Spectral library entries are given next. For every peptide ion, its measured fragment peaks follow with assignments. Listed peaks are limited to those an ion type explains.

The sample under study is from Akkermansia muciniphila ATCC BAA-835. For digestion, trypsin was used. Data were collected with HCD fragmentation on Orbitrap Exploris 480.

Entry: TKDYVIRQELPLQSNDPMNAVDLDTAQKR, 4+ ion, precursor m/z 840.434
175.12|26 "y1"
230.15|29 "b2"
339.20|22 "int PLQ"
343.14|18 "int PMN"
567.30|28 "b9 2+"
603.36|36 "y5"
615.83|22 "y11 2+"
623.84|58 "b10 2+"
655.30|35 "int PLQSND"
672.37|25 "b11 2+"
705.02|26 "y19 3+"
718.38|42 "y6"
728.91|26 "b12 2+"
729.87|83 "y13 2+"
792.94|23 "b13 2+"
793.44|25 "b13 2+ isotope"
831.47|40 "y7"
887.93|42 "y16 2+"
946.49|100 "y8"
950.99|42 "b16 2+"
1043.87|17 "y27 3+"
1045.57|48 "y9"
1057.03|50 "y19 2+"
1116.60|27 "y10"
1133.59|22 "b9"
1230.65|28 "y11"
1246.68|67 "b10"
1458.75|22 "y13"
Estimated probability: 99%